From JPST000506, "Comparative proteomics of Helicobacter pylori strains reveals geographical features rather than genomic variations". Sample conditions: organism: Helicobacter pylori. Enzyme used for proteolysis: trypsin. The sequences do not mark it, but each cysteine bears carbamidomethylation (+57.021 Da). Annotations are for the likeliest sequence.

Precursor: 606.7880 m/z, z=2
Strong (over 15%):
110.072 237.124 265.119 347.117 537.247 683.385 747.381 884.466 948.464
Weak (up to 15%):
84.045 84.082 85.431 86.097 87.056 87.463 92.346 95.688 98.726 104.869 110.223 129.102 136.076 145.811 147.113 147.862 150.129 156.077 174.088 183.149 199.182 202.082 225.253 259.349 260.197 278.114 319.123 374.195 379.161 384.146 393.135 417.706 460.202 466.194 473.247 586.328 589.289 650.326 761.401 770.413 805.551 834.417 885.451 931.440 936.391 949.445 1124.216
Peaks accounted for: a2 at 237.12; y7 at 747.38; y7-CH4SO at 683.39; b2 at 265.12; y5 at 537.25; y9 at 948.46; y9-CH4SO at 884.47; y8 at 834.42; internal-NS at 202.08; y7 2+ at 374.20; imm Y at 136.08; y8-CH4SO at 770.41; b4 at 466.19; b3 at 379.16; y6 at 650.33; y5-CH4SO at 473.25; imm N at 87.06; internal-YN at 278.11; y6-CH4SO at 586.33; y9-NH3 at 931.44; internal-NS-CO at 174.09; y8 2+ at 417.71; imm L/I at 86.10
Rank 1: TYNSPLGGTM[Oxidation]R 99%
Calculated mass: 1211.5605 Da; Backbone bonds with an ion: 5 of 10; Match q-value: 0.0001